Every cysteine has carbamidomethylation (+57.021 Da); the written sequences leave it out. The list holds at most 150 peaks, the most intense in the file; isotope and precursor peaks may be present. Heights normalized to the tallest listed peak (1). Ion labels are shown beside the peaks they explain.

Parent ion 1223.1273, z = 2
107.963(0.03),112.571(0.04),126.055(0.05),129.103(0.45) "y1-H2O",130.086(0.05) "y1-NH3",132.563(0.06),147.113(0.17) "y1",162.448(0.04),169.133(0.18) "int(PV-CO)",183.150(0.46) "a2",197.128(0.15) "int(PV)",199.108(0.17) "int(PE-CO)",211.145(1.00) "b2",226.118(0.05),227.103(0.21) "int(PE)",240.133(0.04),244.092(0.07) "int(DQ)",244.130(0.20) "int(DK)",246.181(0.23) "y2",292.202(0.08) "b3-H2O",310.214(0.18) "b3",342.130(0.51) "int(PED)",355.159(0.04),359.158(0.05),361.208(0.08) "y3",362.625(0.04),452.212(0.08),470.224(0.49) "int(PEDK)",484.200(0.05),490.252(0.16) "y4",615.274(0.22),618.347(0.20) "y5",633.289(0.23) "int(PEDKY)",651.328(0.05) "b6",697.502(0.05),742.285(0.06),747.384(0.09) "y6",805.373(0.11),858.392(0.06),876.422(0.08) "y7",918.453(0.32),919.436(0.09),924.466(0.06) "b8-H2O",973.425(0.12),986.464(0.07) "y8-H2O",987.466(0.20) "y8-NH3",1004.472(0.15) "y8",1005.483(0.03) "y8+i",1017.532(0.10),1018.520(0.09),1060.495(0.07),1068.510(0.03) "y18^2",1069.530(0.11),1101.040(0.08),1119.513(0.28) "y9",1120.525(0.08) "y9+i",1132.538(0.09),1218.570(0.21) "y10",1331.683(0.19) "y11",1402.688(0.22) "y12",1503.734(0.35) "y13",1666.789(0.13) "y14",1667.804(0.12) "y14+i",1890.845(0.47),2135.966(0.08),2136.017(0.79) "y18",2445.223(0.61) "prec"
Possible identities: {"IPVPEDKYTALVDQEEKEDVK": "99%"}
Modified residues: none; Chemical formula: C108H173N25O39; Calculated mass: 2444.2323 Da; Bond coverage: 17 of 20; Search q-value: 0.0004; From protein: ATP synthase peripheral stalk subunit d, mitochondrial (Atp5pd, Q9DCX2); Residues: 79-99; Species: Mus musculus; Residues whose order the peaks leave open: I1-P2, P4-D6

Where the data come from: The sample originates from Mus musculus. Label-free proteomics of mouse lymphatic endothelial cells and primary dendritic cells treated with IFN-gamma with or without the biogenic amine 3-HKA. Lysates were fractionated by 1D gel into bands and analysed in triplicate to find pathways that 3-HKA changes. The sample: extract: total cell lysate, 1D gel bands. The enzyme used for digestion was trypsin. The spectra were recorded on Q Exactive.